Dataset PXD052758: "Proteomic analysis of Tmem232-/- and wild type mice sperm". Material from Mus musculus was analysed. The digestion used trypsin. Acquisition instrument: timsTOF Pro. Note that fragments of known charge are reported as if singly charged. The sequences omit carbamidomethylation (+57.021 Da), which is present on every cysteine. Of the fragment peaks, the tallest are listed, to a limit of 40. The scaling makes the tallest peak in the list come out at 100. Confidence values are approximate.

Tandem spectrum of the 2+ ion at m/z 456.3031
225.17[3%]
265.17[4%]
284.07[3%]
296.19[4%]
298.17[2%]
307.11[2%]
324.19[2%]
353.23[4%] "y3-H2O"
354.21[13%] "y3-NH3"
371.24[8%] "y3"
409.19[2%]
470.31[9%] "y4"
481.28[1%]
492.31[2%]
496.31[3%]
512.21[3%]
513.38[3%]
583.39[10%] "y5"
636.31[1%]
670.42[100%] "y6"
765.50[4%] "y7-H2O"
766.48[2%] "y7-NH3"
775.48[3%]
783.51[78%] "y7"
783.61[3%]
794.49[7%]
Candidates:
#1 KLSIVPVR, very strong, 99%
Formula: C42H78N12O10
Calculated mass: 910.5964 Da
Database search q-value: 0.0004
Observed mass: 910.592 Da
Termini: one end was not made by the enzyme
Stretches of unproven order: P6-R8